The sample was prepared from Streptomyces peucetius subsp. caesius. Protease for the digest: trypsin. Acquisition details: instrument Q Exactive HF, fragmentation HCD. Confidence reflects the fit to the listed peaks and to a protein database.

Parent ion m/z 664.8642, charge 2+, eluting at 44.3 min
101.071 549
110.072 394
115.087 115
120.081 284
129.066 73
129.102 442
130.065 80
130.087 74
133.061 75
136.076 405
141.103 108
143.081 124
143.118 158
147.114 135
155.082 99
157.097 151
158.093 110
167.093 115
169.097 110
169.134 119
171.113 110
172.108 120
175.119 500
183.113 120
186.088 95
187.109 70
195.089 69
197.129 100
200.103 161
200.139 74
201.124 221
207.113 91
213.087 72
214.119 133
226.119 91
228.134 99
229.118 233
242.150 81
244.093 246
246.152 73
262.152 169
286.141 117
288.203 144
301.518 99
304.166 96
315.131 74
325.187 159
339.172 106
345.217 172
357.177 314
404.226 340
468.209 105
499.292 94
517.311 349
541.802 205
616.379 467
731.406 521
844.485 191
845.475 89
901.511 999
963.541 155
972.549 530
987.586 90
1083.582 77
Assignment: LDQAGLDVLGTAR
Conf.: 0.99
Lower-ranked matches: none close
Modifications: none; Elemental formula: C56H97N17O20; Theoretical neutral mass: 1327.7096 Da; Precursor mass error: +3.2 ppm; Share of listed intensity explained: 56%; Backbone bonds with an ion: 9 of 12; Source protein: Chaperonin GroEL (groL, A0ABY6IDB0); Residues: 309-321; Species: Streptomyces peucetius
Assignments:
175.12	y(1)
404.23	y(4)
517.31	y(5)
616.38	y(6)
731.41	y(7)
844.49	y(8)
901.51	y(9)
972.55	y(10)
229.12	b(2)
357.18	b(3)
158.09	y(1)-NH3
541.80	y(11)-H2O++
468.21	b(5)-NH3
201.12	a(2)
129.07	AG internal
143.12	GL-CO internal
171.11	GL internal
172.11	QA-CO internal
200.10	QA internal
242.15	AGL internal
244.09	DQ internal
286.14	GLD internal
315.13	DQA internal
101.07	imm. Q